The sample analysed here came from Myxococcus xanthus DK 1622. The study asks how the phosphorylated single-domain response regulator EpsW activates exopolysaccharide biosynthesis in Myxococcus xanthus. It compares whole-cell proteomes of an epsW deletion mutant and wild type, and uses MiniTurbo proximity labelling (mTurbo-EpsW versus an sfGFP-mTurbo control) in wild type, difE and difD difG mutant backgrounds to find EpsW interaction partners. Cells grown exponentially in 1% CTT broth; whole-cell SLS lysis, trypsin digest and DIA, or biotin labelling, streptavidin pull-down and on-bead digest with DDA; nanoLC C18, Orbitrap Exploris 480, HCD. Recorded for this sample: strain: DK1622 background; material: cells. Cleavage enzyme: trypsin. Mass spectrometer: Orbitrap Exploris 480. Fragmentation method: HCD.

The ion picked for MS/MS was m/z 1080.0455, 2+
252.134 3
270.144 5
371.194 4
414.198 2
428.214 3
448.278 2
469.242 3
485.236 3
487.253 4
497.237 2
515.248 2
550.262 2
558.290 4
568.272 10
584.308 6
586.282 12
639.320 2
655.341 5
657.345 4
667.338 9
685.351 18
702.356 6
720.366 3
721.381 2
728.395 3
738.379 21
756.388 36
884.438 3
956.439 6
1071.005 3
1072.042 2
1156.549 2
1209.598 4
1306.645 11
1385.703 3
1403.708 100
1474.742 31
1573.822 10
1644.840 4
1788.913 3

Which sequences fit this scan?
TPATGSAVAPPPVEYGTDSITK, probability 99%

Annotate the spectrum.
b3-H2O	252.134
b3	270.144
b4	371.194
internal PATGS	414.198
b5	428.214
y4	448.278
internal PATGSA	485.236
a6	487.253
b6-H2O	497.237
b6	515.248
a7	558.290
b7-H2O	568.272
b7	586.282
b8-H2O	667.338
b8	685.351
y13 2+	702.356
y7	721.381
a9	728.395
b9-H2O	738.379
b9	756.388
y8	884.438
y11	1209.598
y12	1306.645
y13-H2O	1385.703
y13	1403.708
y14	1474.742
y15	1573.822
y16	1644.840
y18	1788.913

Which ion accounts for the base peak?
m/z 1403.708 represents y13, namely the last 13 residues (PPPVEYGTDSITK), charge 1+.

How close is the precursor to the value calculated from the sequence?
Using the theoretical m/z of 1080.0470, one obtains an error of -1.4 ppm.

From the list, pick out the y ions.
y4, y7, y8, y11, y12, y13, y14, y15, y16 and y18.

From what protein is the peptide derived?
DNA gyrase subunit B (gyrB, O33367), residues 4 to 25.